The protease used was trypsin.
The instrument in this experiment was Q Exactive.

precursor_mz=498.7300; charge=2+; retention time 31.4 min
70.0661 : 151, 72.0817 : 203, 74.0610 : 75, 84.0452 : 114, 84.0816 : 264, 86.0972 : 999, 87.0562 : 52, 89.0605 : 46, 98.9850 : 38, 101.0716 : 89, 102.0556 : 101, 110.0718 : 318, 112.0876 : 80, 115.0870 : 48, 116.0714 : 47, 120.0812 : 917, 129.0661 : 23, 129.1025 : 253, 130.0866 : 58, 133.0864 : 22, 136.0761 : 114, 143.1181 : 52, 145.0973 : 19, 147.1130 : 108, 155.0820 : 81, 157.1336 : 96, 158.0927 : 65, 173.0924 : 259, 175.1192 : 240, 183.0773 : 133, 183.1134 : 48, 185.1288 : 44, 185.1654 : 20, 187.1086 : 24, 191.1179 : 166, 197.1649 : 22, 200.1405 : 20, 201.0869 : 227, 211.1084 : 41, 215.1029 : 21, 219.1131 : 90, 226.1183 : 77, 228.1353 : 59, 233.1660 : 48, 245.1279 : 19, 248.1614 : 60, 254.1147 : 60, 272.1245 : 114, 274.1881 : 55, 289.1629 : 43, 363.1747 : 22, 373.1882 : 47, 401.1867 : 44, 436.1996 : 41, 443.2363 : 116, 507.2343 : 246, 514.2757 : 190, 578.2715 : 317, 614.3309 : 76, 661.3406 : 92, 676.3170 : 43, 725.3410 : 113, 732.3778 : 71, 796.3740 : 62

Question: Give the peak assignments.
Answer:
E-H2O immonium 84.05
N immonium 87.06
a1 102.06
R-NH3 immonium 112.09
F immonium 120.08
y1-NH3 158.09
a2 173.09
y1 175.12
b2-H2O 183.08
b2 201.09
b3-H2O 254.11
b3 272.12
y2 289.16
y6^2 363.17
b4-H2O 401.19
y3 436.20
y4-CH4SO 443.24
y4 507.23
y5-CH4SO 514.28
y5 578.27
y6-CH4SO 661.34
y6 725.34
y7-CH4SO 732.38
y7 796.37

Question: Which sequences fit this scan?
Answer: EAAFAAM[+15.9949]NR, probability 99%

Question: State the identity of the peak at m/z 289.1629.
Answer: The ion observed at m/z 289.1629 is y2. It represents the last 2 residues (NR), charge 1+.